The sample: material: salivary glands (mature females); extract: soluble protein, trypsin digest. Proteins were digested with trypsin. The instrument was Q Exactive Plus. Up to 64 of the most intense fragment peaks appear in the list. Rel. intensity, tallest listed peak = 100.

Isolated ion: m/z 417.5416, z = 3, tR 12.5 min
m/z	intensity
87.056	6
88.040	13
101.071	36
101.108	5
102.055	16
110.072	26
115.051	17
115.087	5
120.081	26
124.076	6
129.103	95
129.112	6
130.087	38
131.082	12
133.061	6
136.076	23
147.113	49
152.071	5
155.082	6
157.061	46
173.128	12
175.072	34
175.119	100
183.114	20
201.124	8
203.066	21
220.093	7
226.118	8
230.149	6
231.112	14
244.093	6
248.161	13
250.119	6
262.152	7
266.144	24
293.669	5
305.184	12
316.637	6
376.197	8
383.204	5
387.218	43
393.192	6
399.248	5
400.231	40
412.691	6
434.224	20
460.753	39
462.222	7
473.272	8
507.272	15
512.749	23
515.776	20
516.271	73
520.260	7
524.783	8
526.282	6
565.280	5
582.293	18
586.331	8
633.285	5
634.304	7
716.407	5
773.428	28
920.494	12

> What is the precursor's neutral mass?
1249.603 Da, calculated as (m/z − 1.00728) × 3.

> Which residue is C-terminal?
Lysine (K).

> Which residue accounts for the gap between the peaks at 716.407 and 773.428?
The interval measures 57.021 and matches glycine (G), residue mass 57.021.

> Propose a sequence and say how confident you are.
1) SDQFGSRPQTK (99%)

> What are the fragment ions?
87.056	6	n/a
88.040	13	D immonium
101.071	36	Q immonium
101.108	5	K immonium
102.055	16	n/a
110.072	26	n/a
115.051	17	n/a
115.087	5	n/a
120.081	26	F immonium
124.076	6	n/a
129.103	95	y1-H2O
129.112	6	n/a
130.087	38	y1-NH3
131.082	12	n/a
133.061	6	n/a
136.076	23	n/a
147.113	49	y1
152.071	5	n/a
155.082	6	n/a
157.061	46	n/a
173.128	12	n/a
175.072	34	a2
175.119	100	n/a
183.114	20	n/a
201.124	8	n/a
203.066	21	b2
220.093	7	n/a
226.118	8	n/a
230.149	6	y2-H2O
231.112	14	n/a
244.093	6	n/a
248.161	13	y2
250.119	6	n/a
262.152	7	n/a
266.144	24	n/a
293.669	5	n/a
305.184	12	n/a
316.637	6	n/a
376.197	8	n/a
383.204	5	n/a
387.218	43	y7^2
393.192	6	n/a
399.248	5	n/a
400.231	40	n/a
412.691	6	n/a
434.224	20	n/a
460.753	39	y8^2
462.222	7	n/a
473.272	8	y4
507.272	15	n/a
512.749	23	n/a
515.776	20	y9-H2O^2
516.271	73	y9-NH3^2
520.260	7	n/a
524.783	8	y9^2
526.282	6	n/a
565.280	5	n/a
582.293	18	y10^2
586.331	8	n/a
633.285	5	n/a
634.304	7	n/a
716.407	5	y6
773.428	28	y7
920.494	12	y8

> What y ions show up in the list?
y1, y2, y4, y6, y7, y8, y9 and y10.